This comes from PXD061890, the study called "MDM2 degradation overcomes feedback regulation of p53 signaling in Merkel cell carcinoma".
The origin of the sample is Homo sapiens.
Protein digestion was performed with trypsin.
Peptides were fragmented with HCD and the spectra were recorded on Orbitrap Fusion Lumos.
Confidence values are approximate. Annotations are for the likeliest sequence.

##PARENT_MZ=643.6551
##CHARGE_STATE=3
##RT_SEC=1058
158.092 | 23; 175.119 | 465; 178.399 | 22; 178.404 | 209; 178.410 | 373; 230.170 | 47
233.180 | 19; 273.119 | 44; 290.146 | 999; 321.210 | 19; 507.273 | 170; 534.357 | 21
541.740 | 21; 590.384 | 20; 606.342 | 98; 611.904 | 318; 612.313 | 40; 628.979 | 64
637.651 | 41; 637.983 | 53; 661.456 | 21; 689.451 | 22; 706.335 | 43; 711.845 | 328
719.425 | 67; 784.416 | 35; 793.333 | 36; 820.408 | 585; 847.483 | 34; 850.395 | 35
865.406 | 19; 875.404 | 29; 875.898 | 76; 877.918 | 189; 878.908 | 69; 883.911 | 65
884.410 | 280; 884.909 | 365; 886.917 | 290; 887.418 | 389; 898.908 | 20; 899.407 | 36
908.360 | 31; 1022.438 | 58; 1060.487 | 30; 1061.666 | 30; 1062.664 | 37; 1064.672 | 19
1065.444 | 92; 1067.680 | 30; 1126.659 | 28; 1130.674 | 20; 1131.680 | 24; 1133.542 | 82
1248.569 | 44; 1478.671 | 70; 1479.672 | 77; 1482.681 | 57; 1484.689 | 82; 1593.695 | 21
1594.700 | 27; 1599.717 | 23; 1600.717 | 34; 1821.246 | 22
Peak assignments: y1 +R = 175.12; y2 +D = 290.15; y6 = 706.34; y10^2 = 541.74; y13^2 +VLQ = 711.85; b2 +[TMTpro]-SD = 507.27; b3 +V = 606.34; b4 +L = 719.43; b5 +Q = 847.48; y1-NH3 = 158.09; y2-NH3 = 273.12; y10-NH3 = 1065.44; parent-H2O^3 = 637.65; parent-NH3^3 = 637.98
Likeliest peptide: [TMTpro]-SDVLQPGAEVTTDDR with a sodium ion in place of a proton (+21.982 Da); the site is not settled (prob. 0.90)
Protein match: Protein transport protein Sec24C (SEC24C, P53992); Location: 914-928; Organism: Homo sapiens; Measured neutral mass: 1927.943 Da